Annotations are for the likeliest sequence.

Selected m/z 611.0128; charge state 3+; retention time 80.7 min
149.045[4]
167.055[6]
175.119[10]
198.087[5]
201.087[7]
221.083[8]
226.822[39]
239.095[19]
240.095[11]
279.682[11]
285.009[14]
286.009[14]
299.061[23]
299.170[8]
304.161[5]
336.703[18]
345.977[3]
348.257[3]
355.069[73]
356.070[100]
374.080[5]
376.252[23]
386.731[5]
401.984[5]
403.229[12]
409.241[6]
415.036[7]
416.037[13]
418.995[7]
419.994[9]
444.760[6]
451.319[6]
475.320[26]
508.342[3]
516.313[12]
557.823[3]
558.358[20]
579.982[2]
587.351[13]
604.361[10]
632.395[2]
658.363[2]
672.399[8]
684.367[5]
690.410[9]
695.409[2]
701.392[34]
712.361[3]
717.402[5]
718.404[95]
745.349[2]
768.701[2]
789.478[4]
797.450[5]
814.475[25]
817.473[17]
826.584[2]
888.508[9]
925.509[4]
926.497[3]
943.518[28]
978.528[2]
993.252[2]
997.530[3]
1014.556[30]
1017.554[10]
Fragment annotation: y1 = 175.119, internal AE = 201.087, internal LNA = 299.170, y2 = 304.161, a1 = 348.257, b1 = 376.252, y3 = 403.229, b2 = 475.320, y4 = 516.313, y5 = 587.351, b3 = 604.361, y6-17 = 684.367, a4 = 690.410, y6 = 701.392, b4 = 718.404, a5 = 789.478, y7-17 = 797.450, y7 = 814.475, b5 = 817.473, b6 = 888.508, y8-18 = 925.509, y8-17 = 926.497, y8 = 943.518, y9-17 = 997.530, y9 = 1014.556, b7 = 1017.554
Possible identities:
- (tmtpro)-AVT(fo)NVAELNALVER, probability 90%
Calculated monoisotopic mass: 1830.0172 Da; Matched intensity: 46%; Order not shown by the fragments: none

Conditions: The peptides come from proteins digested with trypsin. The instrument in this experiment was Orbitrap Fusion Lumos.